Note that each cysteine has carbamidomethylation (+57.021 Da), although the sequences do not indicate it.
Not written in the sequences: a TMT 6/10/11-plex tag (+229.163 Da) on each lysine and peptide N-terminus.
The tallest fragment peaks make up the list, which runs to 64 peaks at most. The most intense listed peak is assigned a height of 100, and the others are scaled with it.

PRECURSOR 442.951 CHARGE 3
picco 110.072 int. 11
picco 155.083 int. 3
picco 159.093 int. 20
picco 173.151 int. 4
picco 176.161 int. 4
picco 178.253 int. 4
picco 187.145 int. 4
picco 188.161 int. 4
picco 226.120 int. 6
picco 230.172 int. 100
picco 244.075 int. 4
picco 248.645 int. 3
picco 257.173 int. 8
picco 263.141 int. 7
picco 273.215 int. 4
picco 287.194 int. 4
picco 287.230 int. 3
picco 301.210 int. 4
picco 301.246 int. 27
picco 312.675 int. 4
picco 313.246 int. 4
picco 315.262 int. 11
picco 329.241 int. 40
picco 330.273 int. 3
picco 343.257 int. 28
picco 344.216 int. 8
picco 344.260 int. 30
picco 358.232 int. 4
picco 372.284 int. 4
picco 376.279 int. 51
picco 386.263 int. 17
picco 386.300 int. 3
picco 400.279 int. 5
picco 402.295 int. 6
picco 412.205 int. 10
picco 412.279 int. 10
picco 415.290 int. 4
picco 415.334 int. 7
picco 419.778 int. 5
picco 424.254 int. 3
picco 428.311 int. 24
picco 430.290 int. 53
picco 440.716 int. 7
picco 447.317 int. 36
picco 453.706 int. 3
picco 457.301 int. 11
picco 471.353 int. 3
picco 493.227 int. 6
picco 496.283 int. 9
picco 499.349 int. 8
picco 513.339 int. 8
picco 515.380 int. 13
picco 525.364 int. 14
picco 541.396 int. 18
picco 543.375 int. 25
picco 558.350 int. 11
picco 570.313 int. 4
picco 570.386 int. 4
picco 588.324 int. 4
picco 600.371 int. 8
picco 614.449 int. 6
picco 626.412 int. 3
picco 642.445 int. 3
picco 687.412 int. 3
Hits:
* VVLWSHK [very strong]
Modifications: only the fixed ones; Monoisotopic mass: 1325.8225 Da; Bond coverage: 6 of 6; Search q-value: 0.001; Protein match: Glycosyl transferase group 1 (Dhaf_4176, B8FTU2); Taxon: Desulfitobacterium hafniense; Neutral mass: 1325.831 Da; Residues whose order the peaks leave open: none
Matched peaks:
picco 110.072 int. 11 (H immonium)
picco 155.083 int. 3 (unknown)
picco 159.093 int. 20 (W immonium)
picco 173.151 int. 4 (unknown)
picco 176.161 int. 4 (unknown)
picco 178.253 int. 4 (unknown)
picco 187.145 int. 4 (unknown)
picco 188.161 int. 4 (unknown)
picco 226.120 int. 6 (unknown)
picco 230.172 int. 100 (intact tag)
picco 244.075 int. 4 (unknown)
picco 248.645 int. 3 (unknown)
picco 257.173 int. 8 (y2^2+)
picco 263.141 int. 7 (unknown)
picco 273.215 int. 4 (unknown)
picco 287.194 int. 4 (unknown)
picco 287.230 int. 3 (unknown)
picco 301.210 int. 4 (unknown)
picco 301.246 int. 27 (a1)
picco 312.675 int. 4 (unknown)
picco 313.246 int. 4 (unknown)
picco 315.262 int. 11 (unknown)
picco 329.241 int. 40 (b1)
picco 330.273 int. 3 (unknown)
picco 343.257 int. 28 (unknown)
picco 344.216 int. 8 (unknown)
picco 344.260 int. 30 (unknown)
picco 358.232 int. 4 (unknown)
picco 372.284 int. 4 (unknown)
picco 376.279 int. 51 (y1)
picco 386.263 int. 17 (unknown)
picco 386.300 int. 3 (unknown)
picco 400.279 int. 5 (unknown)
picco 402.295 int. 6 (unknown)
picco 412.205 int. 10 (unknown)
picco 412.279 int. 10 (unknown)
picco 415.290 int. 4 (unknown)
picco 415.334 int. 7 (unknown)
picco 419.778 int. 5 (unknown)
picco 424.254 int. 3 (unknown)
picco 428.311 int. 24 (b2)
picco 430.290 int. 53 (unknown)
picco 440.716 int. 7 (unknown)
picco 447.317 int. 36 (unknown)
picco 453.706 int. 3 (unknown)
picco 457.301 int. 11 (unknown)
picco 471.353 int. 3 (unknown)
picco 493.227 int. 6 (unknown)
picco 496.283 int. 9 (unknown)
picco 499.349 int. 8 (unknown)
picco 513.339 int. 8 (y2)
picco 515.380 int. 13 (unknown)
picco 525.364 int. 14 (unknown)
picco 541.396 int. 18 (b3)
picco 543.375 int. 25 (unknown)
picco 558.350 int. 11 (unknown)
picco 570.313 int. 4 (unknown)
picco 570.386 int. 4 (unknown)
picco 588.324 int. 4 (unknown)
picco 600.371 int. 8 (y3)
picco 614.449 int. 6 (unknown)
picco 626.412 int. 3 (unknown)
picco 642.445 int. 3 (unknown)
picco 687.412 int. 3 (unknown)

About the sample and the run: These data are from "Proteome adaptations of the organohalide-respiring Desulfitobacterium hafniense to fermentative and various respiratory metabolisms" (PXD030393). This sample is of Desulfitobacterium hafniense DCB-2 origin. Sample details: strain: DCB-2; material: cells; extract: OFF-Gel peptide fraction; fraction: 12. Enzyme used for proteolysis: trypsin. Precursors were fragmented using HCD; instrument: Orbitrap Fusion Lumos.